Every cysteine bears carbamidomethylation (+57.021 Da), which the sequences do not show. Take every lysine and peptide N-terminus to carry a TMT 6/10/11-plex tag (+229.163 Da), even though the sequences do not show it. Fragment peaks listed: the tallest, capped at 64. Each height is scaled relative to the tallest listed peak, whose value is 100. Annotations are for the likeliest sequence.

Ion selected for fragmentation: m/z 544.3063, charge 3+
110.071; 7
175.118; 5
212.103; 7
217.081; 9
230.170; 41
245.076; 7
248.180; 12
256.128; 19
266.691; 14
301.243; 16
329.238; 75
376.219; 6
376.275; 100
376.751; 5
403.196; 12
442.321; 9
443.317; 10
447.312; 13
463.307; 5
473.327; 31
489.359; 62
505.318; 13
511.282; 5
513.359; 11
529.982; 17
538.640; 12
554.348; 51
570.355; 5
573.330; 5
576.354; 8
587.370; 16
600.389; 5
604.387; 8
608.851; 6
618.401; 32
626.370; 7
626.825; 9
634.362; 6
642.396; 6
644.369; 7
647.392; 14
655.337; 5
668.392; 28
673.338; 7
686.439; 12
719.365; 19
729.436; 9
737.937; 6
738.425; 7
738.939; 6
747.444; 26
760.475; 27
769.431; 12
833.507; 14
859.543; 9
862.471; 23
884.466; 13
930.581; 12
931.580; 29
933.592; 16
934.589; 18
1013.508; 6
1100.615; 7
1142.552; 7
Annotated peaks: y(1)+ +K (376.28), y(2)+ +L (489.36), y(3)+ +E (618.40), y(4)+ +E (747.44), y(5)+ +D (862.47), b(1)+ +V (329.24), b(3)+ +PQ (554.35), b(4)+ +N (668.39), b(6)+ +TD (884.47), b(7)+ +E (1013.51), b(8)+ +E (1142.55), y(3)-H2O+ (600.39), y(4)-H2O+ (729.44), a(1)+ (301.24), int. TD (217.08), int. DE (245.08), intact tag (230.17)
Proposed sequence: VPQNTDEELK
Probability correct: 99%
Other possibilities: none
Elemental formula: C65[13C]8H121N15[15N]2O24 | Explained intensity: 49% | Taxon: Chaetomium thermophilum | Measured neutral mass: 1629.897 Da | Order not fixed by the main ion series: P2-Q3

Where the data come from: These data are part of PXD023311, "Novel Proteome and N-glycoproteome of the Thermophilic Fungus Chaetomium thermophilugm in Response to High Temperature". The sample was prepared from Thermochaetoides thermophila. Recorded for this sample: strain: CGMCC 3.17990; material: mycelium; medium: CCM medium; time: 3 days growth; temperature: 30, 50 and 55 °C mixed in one TMT set; fraction: 5. Protease for the digest: trypsin. MS2 spectra: HCD, acquired on Q Exactive Plus.